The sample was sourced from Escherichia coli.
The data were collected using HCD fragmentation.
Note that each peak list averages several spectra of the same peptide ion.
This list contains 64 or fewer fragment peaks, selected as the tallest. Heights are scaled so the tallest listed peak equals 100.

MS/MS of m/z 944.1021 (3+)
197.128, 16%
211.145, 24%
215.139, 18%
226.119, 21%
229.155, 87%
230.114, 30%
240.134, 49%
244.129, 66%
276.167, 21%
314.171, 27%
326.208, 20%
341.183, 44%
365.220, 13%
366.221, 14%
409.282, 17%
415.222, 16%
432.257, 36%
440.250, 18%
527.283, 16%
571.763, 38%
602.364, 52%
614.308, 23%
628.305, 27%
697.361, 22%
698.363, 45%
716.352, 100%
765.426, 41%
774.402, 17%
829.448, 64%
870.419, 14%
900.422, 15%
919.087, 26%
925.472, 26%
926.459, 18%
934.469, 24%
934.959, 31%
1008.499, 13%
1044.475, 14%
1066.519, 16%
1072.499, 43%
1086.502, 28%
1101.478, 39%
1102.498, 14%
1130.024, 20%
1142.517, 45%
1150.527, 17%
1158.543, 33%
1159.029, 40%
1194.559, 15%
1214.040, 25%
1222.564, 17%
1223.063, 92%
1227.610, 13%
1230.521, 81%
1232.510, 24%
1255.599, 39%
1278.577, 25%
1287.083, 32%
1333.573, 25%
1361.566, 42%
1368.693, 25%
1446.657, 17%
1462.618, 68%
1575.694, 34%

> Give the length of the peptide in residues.
Length: 24 residues.

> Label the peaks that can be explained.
{"y2 +TR": 276.167, "y4 +GV": 432.257, "y6 +GI": 602.364, "y7 +Y": 765.426, "y9 +GC(gsh)": 1230.521, "y10 +M": 1361.566, "y11 +T": 1462.618, "y12 +L": 1575.694, "y17²⁺": 1072.499, "y18²⁺ +D": 1130.024, "y19²⁺ +E": 1194.559, "y20²⁺ +G": 1223.063, "y21²⁺ +Q": 1287.083, "b9": 900.422, "b11 +NQ": 1142.517, "b11²⁺": 571.763, "b12 +I": 1255.599, "b12²⁺": 628.305, "b13 +L": 1368.693, "y4-NH3": 415.222, "y20-H2O²⁺": 1214.040, "y21-NH3²⁺": 1278.577, "b3-H2O": 240.134, "a12": 1227.610, "internal LT-H2O": 197.128, "internal LT": 215.139}

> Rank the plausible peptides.
ASVQGEDGRNQILTMGC(gsh)YGIGVTR
Reliability: 0.99
Not ruled out: none

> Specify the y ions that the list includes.
y2, y4, y6, y7, y9, y10, y11, y12, y17, y18, y19, y20 and y21.

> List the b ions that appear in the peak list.
b9, b11, b12 and b13.

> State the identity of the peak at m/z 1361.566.
The peak at m/z 1361.566 is the ion y10, which here means the last 10 residues (MGCYGIGVTR), charge 1+.